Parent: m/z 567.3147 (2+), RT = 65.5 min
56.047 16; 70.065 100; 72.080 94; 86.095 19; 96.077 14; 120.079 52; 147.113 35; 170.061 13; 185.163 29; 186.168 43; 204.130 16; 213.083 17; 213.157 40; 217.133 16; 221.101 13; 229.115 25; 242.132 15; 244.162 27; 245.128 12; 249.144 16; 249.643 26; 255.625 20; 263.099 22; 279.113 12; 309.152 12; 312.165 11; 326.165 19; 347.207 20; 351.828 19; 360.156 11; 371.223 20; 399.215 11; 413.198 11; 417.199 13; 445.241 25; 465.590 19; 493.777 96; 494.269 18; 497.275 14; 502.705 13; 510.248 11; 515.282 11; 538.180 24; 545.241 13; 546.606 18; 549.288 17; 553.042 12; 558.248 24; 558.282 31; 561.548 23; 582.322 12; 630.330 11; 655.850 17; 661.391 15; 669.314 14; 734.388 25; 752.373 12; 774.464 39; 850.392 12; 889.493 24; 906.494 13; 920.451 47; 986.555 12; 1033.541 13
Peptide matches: {"FPDISSVQLK": "very likely, 95%"}
PTMs: none
Chemical formula: C52H84N12O16
Calculated monoisotopic mass: 1132.6128 Da
Precursor mass error: +1.8 ppm
Share of listed intensity explained: 37%
Cleavages seen: 5 of 9
From protein: Uricase (L484_012597, W9QVV0)
Annotation: 70.065 is immonium P; 72.080 is immonium V; 86.095 is immonium L/I; 120.079 is immonium F; 147.113 is y1; 217.133 is a2; 245.128 is b2; 360.156 is b3; 371.223 is y3-NH3; 493.777 is y9^2; 661.391 is y6; 774.464 is y7; 889.493 is y8; 986.555 is y9

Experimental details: Species: Morus alba. Sample details: material: suspension culture cells; extract: total protein, phenol extraction, tryptic digest. The enzyme used for digestion was trypsin. Instrument and fragmentation method: 6550 iFunnel Q-TOF LC/MS, CID.